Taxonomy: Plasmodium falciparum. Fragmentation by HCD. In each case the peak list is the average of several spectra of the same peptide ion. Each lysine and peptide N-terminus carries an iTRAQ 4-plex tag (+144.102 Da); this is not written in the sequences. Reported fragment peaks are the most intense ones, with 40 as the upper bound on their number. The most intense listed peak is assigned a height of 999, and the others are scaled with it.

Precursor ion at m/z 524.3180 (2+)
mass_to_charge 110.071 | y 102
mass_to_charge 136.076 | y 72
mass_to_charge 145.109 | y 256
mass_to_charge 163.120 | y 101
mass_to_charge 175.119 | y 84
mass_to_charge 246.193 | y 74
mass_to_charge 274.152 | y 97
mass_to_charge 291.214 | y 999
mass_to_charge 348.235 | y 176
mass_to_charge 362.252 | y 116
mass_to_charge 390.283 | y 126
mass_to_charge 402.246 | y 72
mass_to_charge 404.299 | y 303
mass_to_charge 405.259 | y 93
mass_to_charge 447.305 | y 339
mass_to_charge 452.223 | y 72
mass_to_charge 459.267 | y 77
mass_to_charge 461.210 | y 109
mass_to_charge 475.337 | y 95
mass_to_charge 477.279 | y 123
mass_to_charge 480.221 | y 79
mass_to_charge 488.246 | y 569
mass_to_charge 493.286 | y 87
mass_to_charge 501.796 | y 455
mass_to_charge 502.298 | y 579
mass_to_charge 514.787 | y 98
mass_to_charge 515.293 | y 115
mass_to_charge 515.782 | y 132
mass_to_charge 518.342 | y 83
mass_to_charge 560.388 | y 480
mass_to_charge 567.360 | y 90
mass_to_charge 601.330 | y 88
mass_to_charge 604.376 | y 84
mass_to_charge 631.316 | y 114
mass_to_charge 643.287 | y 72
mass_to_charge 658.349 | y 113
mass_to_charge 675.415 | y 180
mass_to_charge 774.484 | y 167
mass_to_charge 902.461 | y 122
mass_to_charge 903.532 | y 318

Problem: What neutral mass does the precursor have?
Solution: Result 1046.621 Da; calc: (m/z − 1.00728) × 2.

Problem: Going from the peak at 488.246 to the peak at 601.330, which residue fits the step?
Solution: The gap equals 113.084 and corresponds to leucine or isoleucine (L/I), which has a residue mass of 113.084.

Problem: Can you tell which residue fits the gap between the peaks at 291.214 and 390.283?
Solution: The residue matching the gap of 99.069 is valine (V), residue mass 99.068.

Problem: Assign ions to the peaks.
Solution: y(1) at 291.214, y(2) at 390.283, y(3) at 447.305, y(4) at 560.388, y(5) at 675.415, y(6) at 774.484, b(1) at 274.152, b(3) at 488.246, b(4) at 601.330, b(5) at 658.349, whole tag at 145.109

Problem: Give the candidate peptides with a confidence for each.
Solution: EVDIGVK
ID confidence: 0.99

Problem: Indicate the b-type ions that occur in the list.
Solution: b1, b3, b4 and b5.

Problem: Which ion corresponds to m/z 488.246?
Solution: The peak at m/z 488.246 belongs to b(3), i.e. the first 3 residues (EVD), charge 1+.

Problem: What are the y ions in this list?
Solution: y1, y2, y3, y4, y5 and y6.